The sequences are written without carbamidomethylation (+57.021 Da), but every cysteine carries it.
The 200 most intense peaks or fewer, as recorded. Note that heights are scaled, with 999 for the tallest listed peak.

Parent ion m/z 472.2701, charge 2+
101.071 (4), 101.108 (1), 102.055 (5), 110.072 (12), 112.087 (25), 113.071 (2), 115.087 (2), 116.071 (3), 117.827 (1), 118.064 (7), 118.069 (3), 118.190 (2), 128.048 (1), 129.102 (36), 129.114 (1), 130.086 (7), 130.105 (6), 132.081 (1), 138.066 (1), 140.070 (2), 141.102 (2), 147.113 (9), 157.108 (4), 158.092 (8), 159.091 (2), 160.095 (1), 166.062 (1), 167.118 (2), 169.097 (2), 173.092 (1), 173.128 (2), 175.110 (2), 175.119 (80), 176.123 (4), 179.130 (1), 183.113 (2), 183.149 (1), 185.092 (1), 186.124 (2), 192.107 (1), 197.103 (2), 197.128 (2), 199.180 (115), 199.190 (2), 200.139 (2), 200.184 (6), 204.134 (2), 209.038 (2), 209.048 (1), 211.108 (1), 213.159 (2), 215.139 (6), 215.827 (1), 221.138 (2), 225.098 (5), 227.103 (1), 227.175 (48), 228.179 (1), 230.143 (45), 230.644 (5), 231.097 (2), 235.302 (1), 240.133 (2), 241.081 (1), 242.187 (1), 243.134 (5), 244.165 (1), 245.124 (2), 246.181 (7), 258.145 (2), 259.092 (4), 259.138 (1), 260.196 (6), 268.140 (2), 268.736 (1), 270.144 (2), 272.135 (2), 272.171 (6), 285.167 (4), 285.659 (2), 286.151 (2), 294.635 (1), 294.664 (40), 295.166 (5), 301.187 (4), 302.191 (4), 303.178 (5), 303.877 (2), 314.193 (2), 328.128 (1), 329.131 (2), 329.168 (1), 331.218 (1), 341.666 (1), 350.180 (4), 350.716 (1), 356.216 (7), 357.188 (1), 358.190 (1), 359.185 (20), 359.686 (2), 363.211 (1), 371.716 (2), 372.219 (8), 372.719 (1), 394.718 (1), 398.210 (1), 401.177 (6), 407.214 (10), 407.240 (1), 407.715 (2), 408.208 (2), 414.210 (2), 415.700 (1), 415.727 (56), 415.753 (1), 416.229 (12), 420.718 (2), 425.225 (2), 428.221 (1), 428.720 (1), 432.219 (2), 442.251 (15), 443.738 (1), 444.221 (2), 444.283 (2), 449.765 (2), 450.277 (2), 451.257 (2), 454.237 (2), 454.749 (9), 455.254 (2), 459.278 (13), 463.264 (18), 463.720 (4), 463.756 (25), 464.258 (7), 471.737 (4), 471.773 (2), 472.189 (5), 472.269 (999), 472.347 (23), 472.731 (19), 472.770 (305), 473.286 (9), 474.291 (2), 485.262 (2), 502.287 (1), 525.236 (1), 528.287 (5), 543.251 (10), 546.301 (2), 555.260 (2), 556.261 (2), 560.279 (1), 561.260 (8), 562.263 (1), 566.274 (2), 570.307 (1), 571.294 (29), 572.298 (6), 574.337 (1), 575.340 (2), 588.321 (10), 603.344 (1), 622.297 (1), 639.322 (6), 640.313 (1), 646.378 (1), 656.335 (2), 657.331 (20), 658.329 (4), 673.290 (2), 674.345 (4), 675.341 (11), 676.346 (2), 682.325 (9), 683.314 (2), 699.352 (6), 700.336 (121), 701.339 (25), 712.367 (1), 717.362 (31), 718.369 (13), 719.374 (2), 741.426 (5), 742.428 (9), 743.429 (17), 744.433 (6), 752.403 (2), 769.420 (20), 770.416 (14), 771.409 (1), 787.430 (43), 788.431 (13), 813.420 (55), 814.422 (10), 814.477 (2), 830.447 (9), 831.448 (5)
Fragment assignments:
- y1, 175.119
- y2, 331.218
- y3, 459.278
- y4, 588.321
- y4 2+, 294.664
- y5, 717.362
- y5 2+, 359.185
- y6, 830.447
- y6 2+, 415.727
- b2, 227.175
- b3, 356.216
- b4, 485.262
- b6, 769.420
- y1-H2O, 157.108
- y1-NH3, 158.092
- y2-NH3, 314.193
- y3-NH3, 442.251
- y4-H2O, 570.307
- y4-NH3, 571.294
- y4-H2O 2+, 285.659
- y4-NH3 2+, 286.151
- y5-H2O, 699.352
- y5-NH3, 700.336
- y5-H2O 2+, 350.180
- y6-NH3, 813.420
- y6-NH3 2+, 407.214
- a2, 199.180
- a6, 741.426
- parent-H2O 2+, 463.264
- parent-NH3 2+, 463.756
- parent 2+, 472.269
- internal LE-CO, 215.139
- internal EE-CO, 231.097
- internal EE-H2O, 241.081
- internal LE, 243.134
- internal EE, 259.092
- internal QR, 285.167
- internal EQR, 414.210
- internal EEQR, 543.251
- immonium Q, 101.071
- immonium E, 102.055
- immonium R-NH3, 112.087
- immonium R, 129.114
- y1 isotope, 176.123
- a2 isotope, 200.184
- b2 isotope, 228.179
- y4 2+ isotope, 295.166
- y5 2+ isotope, 359.686
- y6-NH3 2+ isotope, 407.715
- y6 2+ isotope, 416.229
- parent-NH3 2+ isotope, 464.258
- parent 2+ isotope, 472.770
- y4-NH3 isotope, 572.298
- y5-NH3 isotope, 701.339
- y5 isotope, 718.369
- y5 2nd isotope, 719.374
- y6-NH3 isotope, 814.422
- y6 isotope, 831.448
Candidate: LLEEQRR [95%]
Molecular formula: C39H70N14O13
Calculated monoisotopic mass: 942.5247 Da
Precursor mass error: +1.0 ppm
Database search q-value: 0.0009
Order not shown by the fragments: none

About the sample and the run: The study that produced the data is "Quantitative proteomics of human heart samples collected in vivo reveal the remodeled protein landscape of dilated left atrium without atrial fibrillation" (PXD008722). The specimen is from Homo sapiens. Proteolysis was carried out with trypsin. Tandem mass spectra were obtained on Q Exactive by means of HCD fragmentation.